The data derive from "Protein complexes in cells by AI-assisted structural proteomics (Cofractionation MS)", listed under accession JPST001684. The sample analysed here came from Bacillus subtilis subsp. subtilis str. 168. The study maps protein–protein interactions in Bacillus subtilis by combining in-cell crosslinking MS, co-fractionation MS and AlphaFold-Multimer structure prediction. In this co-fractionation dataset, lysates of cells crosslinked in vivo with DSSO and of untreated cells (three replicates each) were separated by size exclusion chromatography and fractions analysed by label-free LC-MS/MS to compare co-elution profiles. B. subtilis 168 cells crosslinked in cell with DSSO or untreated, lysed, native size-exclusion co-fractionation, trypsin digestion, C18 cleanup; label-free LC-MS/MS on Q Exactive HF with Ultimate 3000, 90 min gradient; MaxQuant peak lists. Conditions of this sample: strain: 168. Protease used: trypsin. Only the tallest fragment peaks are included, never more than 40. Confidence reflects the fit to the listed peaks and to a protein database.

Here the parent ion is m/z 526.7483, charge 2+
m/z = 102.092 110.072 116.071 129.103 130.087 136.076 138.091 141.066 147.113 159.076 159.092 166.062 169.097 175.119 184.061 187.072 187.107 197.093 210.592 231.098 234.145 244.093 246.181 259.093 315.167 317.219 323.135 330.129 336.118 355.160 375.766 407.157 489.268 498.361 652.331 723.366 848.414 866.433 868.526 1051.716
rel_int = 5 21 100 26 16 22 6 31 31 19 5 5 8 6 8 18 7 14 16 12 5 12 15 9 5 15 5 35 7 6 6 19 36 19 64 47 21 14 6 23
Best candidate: ADE[Methyl]AYGDAVK [0.90]
Precursor mass error: -0.1 ppm
Explained intensity: 59%
Species: Bacillus subtilis
Observed mass: 1051.482 Da
Identified fragments:
  129.103 y1-H2O+
  130.087 y1-NH3+
  136.076 Imm-Y
  147.113 y1+
  159.076 a2+
  187.072 b2+
  231.098 internal DE[Methyl]-CO
  244.093 internal GDA
  246.181 y2+
  259.093 internal DE[Methyl]
  317.219 y3+
  330.129 b3+
  336.118 internal YGD
  407.157 internal AYGD
  489.268 y5+
  652.331 y6+
  723.366 y7+
  848.414 y8-H2O+
  866.433 y8+